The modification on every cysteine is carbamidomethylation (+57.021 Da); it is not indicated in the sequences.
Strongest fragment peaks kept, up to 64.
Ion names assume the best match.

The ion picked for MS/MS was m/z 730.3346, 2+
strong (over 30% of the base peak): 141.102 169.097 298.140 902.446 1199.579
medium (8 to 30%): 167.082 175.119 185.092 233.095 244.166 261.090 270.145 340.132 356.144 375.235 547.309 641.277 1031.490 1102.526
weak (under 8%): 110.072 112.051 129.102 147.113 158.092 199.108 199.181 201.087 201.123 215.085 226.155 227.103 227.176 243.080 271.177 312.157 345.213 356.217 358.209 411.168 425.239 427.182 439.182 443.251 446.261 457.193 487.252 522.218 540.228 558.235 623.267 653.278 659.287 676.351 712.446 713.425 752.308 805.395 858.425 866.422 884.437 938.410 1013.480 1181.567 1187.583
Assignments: 147.11 is y1, 244.17 is y2, 345.21 is y3, 446.26 is y4, 547.31 is y5, 676.35 is y6, 805.40 is y7, 902.45 is y8, 1031.49 is y9, 1102.53 is y10, 1199.58 is y11, 261.09 is b2, 129.10 is y1-H2O, 226.16 is y2-H2O, 884.44 is y8-H2O, 1013.48 is y9-H2O, 1181.57 is y11-H2O, 243.08 is b2-H2O, 340.13 is b3-H2O, 411.17 is b4-H2O, 233.10 is a2, 141.10 is internal PA-CO, 169.10 is internal PA, 199.11 is internal TP, 201.09 is internal AE, 227.10 is internal EP, 298.14 is internal PAE, 356.14 is internal EPE, 427.18 is internal AEPE, 457.19 is internal PEET, 653.28 is internal PAEPEE, 659.29 is internal PEETTT
Best candidate: EMPAEPEETTTPK
Match probability: 99%
Intensity explained: 73%; Protein: Hemolin (LOC118275461, A0A9R0EXC1); Residues: 1154-1166; Observed mass: 1458.655 Da; Order not fixed by the main ion series: E1-M2

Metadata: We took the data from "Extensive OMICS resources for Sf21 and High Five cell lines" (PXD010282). Species in the dataset: Spodoptera frugiperda and Trichoplusia ni. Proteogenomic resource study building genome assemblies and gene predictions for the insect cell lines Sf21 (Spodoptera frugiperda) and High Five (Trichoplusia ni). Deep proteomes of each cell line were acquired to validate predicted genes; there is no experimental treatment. Sample details: strain: Sf21; material: cells; extract: tryptic peptides, high pH reversed-phase prefractionated; method: MaxQuant Andromeda peak list, HCD FTMS. The protease here was trypsin. Peaks come from MaxQuant's processed lists, in which most multiply charged fragments are given as 1+.